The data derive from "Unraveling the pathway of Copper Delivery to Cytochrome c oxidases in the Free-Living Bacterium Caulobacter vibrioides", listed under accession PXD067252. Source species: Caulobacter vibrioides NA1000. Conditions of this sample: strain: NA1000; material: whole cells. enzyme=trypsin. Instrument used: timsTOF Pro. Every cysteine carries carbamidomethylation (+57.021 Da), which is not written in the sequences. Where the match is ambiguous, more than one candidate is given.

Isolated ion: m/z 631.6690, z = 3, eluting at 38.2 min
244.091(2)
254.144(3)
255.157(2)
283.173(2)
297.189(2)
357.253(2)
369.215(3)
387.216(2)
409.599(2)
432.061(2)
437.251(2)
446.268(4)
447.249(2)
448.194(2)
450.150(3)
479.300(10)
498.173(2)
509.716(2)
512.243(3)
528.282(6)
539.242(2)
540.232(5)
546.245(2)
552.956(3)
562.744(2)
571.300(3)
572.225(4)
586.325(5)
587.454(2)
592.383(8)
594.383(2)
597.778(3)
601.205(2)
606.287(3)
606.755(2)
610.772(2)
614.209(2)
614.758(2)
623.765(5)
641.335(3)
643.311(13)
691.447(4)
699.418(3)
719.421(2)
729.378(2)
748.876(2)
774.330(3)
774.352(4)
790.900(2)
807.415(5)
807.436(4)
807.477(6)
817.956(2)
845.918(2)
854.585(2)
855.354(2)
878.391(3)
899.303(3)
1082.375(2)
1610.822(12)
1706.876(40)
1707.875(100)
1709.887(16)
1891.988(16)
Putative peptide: GKPPGLYDMQDVLGFKK
Confidence: 0.90
Explained intensity: 43%; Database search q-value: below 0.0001; Source protein: 4-hydroxy-tetrahydrodipicolinate reductase (dapB, Q9A2L1); Organism: Caulobacter vibrioides
Annotated peaks:
| m/z | ion |
|---|---|
| 283.173 | b3 |
| 437.251 | b5 |
| 479.300 | y4 |
| 528.282 | int PPGLY |
| 592.383 | y5 |
| 643.311 | int PPGLYD |
| 691.447 | y6 |
| 748.876 | y13-NH3²⁺ |
| 845.918 | y15-NH3²⁺ |
| 1610.822 | y14 |
| 1707.875 | y15 |